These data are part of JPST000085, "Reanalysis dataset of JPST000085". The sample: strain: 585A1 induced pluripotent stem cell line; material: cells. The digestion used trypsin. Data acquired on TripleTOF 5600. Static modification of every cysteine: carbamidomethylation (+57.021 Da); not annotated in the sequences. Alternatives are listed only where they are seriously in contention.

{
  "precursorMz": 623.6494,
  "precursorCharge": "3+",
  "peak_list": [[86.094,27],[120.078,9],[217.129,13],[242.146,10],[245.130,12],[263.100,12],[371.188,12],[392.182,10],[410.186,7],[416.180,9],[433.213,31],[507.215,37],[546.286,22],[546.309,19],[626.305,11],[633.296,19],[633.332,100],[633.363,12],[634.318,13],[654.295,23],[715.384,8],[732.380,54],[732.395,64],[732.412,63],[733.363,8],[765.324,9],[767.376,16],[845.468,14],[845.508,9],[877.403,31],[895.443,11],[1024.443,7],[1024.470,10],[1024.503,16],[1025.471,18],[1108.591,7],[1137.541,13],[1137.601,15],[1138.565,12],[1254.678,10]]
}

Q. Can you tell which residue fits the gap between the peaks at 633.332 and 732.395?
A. Delta = 99.063; match: valine (V) (residue mass 99.068).

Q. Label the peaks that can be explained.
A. imm. L/I 86.09; imm. F 120.08; b3+ 242.15; internal-FD 263.10; b4+ 371.19; y4-NH3+ 416.18; y4+ 433.21; y5+ 546.31; y6+ 633.33; y7-NH3+ 715.38; y7+ 732.40; y8+ 845.47; b8+ 877.40; b9+ 1024.47; b10+ 1137.54

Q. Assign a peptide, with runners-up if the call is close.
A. AGLEPFFDFIVSINGSR (confidence 99%)

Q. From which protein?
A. Golgi reassembly-stacking protein 2 (GORASP2, Q9H8Y8), residues 31 to 47.